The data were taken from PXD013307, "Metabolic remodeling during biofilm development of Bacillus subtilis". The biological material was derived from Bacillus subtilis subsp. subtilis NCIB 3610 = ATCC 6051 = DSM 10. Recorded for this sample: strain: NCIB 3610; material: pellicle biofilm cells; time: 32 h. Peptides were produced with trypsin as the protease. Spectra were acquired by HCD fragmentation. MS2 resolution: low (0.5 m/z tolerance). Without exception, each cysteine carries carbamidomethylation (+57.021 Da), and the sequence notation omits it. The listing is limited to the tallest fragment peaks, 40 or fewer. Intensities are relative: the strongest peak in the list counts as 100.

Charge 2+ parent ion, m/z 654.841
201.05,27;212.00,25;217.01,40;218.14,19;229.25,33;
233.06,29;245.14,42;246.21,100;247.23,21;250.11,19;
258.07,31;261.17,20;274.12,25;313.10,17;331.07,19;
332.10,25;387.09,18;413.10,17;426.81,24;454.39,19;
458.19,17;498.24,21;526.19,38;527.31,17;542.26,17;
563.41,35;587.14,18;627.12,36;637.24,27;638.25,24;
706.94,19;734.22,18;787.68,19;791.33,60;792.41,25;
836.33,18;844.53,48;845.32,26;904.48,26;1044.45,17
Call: TVGM[Oxidation]IGFGAVGQR - near certain, 98%
Mods: oxidation on M4
Molecular formula: C56H93N17O17S
Theoretical neutral mass: 1307.6656 Da
Share of listed intensity explained: 24%
Cleavages seen: 6 of 12
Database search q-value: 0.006
Protein match: Putative 2-hydroxyacid dehydrogenase YoaD (yoaD, O34815)
Residues: 165-177
Order taken from the database: T1-V2, G8-R13
Ions assigned: 201.05 -> b_2; 258.07 -> b_3; 387.09 -> b_4-18; 526.19 -> y_10^2; 587.14 -> y_6; 734.22 -> y_7; 791.33 -> y_8; 792.41 -> y_8 13C; 904.48 -> y_9